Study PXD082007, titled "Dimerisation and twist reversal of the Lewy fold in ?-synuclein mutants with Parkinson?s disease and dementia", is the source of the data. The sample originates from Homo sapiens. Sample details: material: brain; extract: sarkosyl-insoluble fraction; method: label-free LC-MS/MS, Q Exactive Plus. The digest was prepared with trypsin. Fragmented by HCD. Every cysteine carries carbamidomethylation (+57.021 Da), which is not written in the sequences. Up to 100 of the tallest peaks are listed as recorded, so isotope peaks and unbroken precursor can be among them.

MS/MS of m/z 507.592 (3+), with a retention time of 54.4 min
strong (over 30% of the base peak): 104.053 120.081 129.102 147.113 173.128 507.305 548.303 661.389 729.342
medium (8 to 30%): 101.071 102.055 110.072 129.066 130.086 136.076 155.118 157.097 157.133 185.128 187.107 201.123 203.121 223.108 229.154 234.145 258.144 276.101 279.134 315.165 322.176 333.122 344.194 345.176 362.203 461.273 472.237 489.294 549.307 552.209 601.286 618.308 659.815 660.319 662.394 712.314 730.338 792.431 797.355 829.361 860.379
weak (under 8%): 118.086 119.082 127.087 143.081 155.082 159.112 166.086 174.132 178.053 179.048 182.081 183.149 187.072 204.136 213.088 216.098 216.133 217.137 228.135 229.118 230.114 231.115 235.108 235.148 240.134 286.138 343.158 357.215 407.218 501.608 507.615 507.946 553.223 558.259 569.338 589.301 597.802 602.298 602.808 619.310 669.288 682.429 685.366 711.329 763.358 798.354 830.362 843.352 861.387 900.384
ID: KEVDEQMLSVQSK [almost certain, 99%]
Share of listed intensity explained: 41%; Backbone bonds with an ion: 11 of 12; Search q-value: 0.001; Taxon: Homo sapiens; Order taken from the database: K1-E2
Labelled peaks: 101.071 -> imm Q, 102.055 -> imm E, 104.053 -> imm M, 129.102 -> y1-H2O, 130.086 -> y1-NH3, 147.113 -> y1, 216.133 -> y2-H2O, 234.145 -> y2, 235.148 -> y2 13C, 240.134 -> b2-H2O, 258.144 -> b2, 315.165 -> SVQ internal, 344.194 -> y3-H2O, 345.176 -> y3-NH3, 357.215 -> b3, 362.203 -> y3, 461.273 -> y4, 472.237 -> b4, 548.303 -> y5, 549.307 -> y5 13C, 601.286 -> b5, 661.389 -> y6, 662.394 -> y6 13C, 711.329 -> b6-H2O, 712.314 -> b6-NH3, 729.342 -> b6, 792.431 -> y7, 843.352 -> b7-NH3, 860.379 -> b7, 861.387 -> b7 13C